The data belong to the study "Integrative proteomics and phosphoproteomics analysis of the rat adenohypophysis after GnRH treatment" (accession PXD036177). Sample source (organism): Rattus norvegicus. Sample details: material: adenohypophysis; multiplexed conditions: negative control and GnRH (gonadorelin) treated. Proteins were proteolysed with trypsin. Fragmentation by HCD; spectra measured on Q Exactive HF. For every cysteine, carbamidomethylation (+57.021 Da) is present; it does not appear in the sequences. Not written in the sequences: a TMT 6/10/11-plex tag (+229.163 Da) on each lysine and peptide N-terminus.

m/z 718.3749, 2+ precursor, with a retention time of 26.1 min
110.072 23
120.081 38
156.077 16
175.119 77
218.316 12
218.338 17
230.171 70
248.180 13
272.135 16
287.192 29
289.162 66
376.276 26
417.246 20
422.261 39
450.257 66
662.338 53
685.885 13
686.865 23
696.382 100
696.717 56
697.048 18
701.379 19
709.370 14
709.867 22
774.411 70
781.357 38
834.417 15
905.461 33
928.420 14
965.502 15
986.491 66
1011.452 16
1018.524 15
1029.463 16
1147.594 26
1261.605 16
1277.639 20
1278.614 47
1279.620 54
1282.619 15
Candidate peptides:
1. GYPDTAALENR - secure, 99%
Modifications: only the fixed ones; Calculated mass: 1434.7306 Da; Precursor mass error: +3.2 ppm; Protein's organism: Rattus norvegicus; Measured neutral mass: 1434.735 Da
Annotated peaks:
- 175.119: y1
- 230.171: cleaved tag
- 272.135: y2-NH3
- 287.192: b1
- 289.162: y2
- 422.261: a2
- 450.257: b2
- 662.338: b4
- 709.370: p-H2O^2+
- 709.867: p-NH3^2+
- 774.411: y7
- 834.417: b6
- 905.461: b7
- 986.491: y9
- 1018.524: b8
- 1147.594: b9
- 1261.605: b10